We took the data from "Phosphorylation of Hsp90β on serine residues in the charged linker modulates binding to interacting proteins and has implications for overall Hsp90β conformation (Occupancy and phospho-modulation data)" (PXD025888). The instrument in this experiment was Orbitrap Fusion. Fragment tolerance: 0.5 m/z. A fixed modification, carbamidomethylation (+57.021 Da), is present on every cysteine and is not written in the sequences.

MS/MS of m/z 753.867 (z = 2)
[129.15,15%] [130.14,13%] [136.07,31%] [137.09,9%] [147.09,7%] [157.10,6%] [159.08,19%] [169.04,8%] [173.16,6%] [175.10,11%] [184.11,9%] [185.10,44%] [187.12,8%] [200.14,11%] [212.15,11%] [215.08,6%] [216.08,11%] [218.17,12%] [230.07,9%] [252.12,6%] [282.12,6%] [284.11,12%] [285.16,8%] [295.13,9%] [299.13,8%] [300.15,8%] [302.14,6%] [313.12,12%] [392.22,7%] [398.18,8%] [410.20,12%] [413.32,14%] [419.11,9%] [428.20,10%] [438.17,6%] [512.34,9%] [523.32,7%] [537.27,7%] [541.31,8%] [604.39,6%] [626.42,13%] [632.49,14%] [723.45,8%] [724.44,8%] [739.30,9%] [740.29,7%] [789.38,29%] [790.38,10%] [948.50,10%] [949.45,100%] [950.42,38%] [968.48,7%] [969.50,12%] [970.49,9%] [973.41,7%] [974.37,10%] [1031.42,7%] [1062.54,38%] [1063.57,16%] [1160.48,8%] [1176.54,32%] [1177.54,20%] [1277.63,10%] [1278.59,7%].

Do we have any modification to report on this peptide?
Yes, this peptide has a heavy SILAC label on R13.

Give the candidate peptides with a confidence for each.
GATTNICYNVLDR[Label:13C(6)15N(4)]
Match probability: 0.99

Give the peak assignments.
| m/z | ion |
|---|---|
| 129.15 | b2 |
| 136.07 | immonium Y |
| 185.10 | y1 |
| 212.15 | b3-H2O |
| 230.07 | b3 |
| 282.12 | y2-H2O |
| 300.15 | y2 |
| 313.12 | b4-H2O |
| 413.32 | y3 |
| 428.20 | b5-NH3 |
| 512.34 | y4 |
| 541.31 | b6-NH3 |
| 626.42 | y5 |
| 789.38 | y6 |
| 790.38 | y6 isotope |
| 949.45 | y7 |
| 950.42 | y7 isotope |
| 1062.54 | y8 |
| 1063.57 | y8 isotope |
| 1176.54 | y9 |
| 1177.54 | y9 isotope |
| 1277.63 | y10 |
| 1278.59 | y10 isotope |